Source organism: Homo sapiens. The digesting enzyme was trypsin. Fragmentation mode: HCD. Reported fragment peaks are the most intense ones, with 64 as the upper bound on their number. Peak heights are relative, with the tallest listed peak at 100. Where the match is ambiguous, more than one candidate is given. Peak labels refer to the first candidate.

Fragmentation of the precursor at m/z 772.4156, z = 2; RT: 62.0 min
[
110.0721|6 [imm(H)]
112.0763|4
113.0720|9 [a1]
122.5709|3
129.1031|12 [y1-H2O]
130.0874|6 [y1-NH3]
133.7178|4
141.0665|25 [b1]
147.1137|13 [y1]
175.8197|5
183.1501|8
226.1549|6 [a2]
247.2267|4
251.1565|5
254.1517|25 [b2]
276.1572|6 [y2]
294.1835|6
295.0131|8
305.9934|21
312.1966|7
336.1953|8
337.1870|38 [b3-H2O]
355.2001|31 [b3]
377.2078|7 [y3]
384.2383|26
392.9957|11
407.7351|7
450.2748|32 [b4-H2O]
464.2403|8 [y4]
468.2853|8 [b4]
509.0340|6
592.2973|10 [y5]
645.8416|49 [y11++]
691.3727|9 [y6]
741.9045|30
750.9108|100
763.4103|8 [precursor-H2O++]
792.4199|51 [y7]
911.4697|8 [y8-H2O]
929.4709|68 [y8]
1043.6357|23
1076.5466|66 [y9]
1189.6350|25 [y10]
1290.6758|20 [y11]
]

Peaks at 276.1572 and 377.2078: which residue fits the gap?
The two peaks differ by 101.0506; this matches threonine (T), residue mass 101.0477.

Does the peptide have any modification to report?
Yes, it has carbamylation on the N-terminus.

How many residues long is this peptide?
It has 13 residues.

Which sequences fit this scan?
- [Carbamyl]-PLTLFHTVQSTEK | near certain, 99%

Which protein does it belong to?
Rho GTPase-activating protein 26 (ARHGAP26, Q9UNA1), residues 600 to 612.

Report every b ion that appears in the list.
b1, b2, b3 and b4.

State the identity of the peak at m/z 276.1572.
m/z: 276.1572 | Ion: y2 | Description: the last 2 residues (EK), charge 1+

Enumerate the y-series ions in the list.
y1, y2, y3, y4, y5, y6, y7, y8, y9, y10 and y11.